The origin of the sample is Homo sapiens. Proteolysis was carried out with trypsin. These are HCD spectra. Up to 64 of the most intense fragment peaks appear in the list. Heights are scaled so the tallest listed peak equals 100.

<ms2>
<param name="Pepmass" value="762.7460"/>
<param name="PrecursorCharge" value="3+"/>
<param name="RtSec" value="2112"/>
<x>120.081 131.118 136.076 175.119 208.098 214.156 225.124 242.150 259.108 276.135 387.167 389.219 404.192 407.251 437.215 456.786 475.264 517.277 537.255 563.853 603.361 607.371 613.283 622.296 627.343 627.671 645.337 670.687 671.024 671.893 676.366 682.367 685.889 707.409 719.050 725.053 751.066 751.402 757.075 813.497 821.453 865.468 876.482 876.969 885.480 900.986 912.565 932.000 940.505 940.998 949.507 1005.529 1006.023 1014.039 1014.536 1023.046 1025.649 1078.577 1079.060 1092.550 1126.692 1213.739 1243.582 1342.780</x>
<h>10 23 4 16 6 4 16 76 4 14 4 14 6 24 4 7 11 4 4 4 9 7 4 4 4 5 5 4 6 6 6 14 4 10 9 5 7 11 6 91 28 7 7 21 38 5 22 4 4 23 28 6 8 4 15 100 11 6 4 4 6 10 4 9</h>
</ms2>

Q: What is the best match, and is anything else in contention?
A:
- LQFQQNNAESTIVPIKGKDR	99%

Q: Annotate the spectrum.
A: 1023.05 [y18++] | 813.50 [y7] | 242.15 [b2] | 885.48 [y16++] | 821.45 [y15++] | 949.51 [y17++] | 407.25 [y7++] | 941.00 [y17-NH3++] | 912.57 [y8] | 876.97 [y16-NH3++] | 225.12 [b2-NH3] | 175.12 [y1] | 1014.54 [y18-NH3++] | 276.14 [internal QF] | 682.37 [y18+++] | 389.22 [b3] | 475.26 [y4] | 1025.65 [y9] | 1213.74 [y11] | 707.41 [y13++] | 120.08 [imm. F] | 603.36 [y5] | 1342.78 [y12] | 876.48 [y16-H2O++] | 456.79 [y8++] | 607.37 [y11++] | 1126.69 [y10] | 671.89 [y12++] | 757.08 [precursor-NH3+++] | 404.19 [internal QFQ] | 645.34 [b5] | 725.05 [y19+++] | 940.51 [y17-H2O++] | 214.16 [a2] | 517.28 [b4] | 1243.58 [b11-H2O] | 563.85 [y10++] | 1014.04 [y18-H2O++]